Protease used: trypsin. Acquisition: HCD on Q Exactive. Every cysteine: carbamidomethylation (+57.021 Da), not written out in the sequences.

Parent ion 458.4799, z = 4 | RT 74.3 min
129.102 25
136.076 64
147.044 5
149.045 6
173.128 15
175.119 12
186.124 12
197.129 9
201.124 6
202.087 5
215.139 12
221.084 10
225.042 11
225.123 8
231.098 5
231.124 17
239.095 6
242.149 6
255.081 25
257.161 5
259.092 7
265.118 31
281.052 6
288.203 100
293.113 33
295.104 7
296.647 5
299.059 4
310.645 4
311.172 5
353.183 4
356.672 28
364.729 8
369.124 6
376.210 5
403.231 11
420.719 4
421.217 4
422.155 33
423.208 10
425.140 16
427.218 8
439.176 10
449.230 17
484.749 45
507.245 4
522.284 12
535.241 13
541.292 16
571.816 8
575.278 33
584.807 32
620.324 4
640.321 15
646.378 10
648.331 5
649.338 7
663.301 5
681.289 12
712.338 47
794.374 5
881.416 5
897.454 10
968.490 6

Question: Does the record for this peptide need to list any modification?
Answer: Negative.

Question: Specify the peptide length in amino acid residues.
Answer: It contains 16 residues.

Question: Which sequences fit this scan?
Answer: YEELQSLAGKHGDDLR (very high)

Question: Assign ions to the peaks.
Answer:
imm(Y)	136.076
int SL-CO	173.128
y1	175.119
int GK	186.124
int SL	201.124
int EE-CO	231.098
int LQ	242.149
int AGK	257.161
int EE	259.092
a2	265.118
y2	288.203
b2	293.113
y6²⁺	356.672
y3	403.231
y7²⁺	420.719
y7²⁺ 13C	421.217
b3	422.155
int HGDD	425.140
y8²⁺	449.230
y9²⁺	484.749
a4	507.245
b4	535.241
y10²⁺	541.292
y5	575.278
y11²⁺	584.807
y12-NH3²⁺	640.321
b5	663.301
y6	712.338
y8	897.454
y9	968.490